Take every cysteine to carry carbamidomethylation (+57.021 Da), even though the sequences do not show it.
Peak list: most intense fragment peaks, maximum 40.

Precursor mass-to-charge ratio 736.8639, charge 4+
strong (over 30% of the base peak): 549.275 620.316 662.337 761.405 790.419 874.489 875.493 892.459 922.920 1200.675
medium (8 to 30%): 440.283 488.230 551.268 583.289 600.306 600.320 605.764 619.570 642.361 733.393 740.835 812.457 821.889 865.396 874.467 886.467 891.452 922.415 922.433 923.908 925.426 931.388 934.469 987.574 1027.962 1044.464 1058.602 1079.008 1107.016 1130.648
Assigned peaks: y4 549.275, y5 620.316, y6 733.393, y7 790.419, y8 891.452, b8 931.388, b9 1044.464, b16 2+ 922.433
Ranked matches: {"GEPAHFEYLMYPLHSAPITGLATCIR": "highly likely"}
PTMs: only the fixed ones; Formula: C134H202N34O37S2; Precursor error: -5.0 ppm; Intensity explained: 30%; Bond coverage: 8 of 25; Order not shown by the fragments: G1-Y8, M10-A16, P17-I18, T23-R26

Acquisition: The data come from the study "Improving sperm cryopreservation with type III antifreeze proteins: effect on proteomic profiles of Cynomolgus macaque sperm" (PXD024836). Experimental condition: organism: Macaca fascicularis; material: sperm. Cleaved with trypsin. Acquired on timsTOF Pro.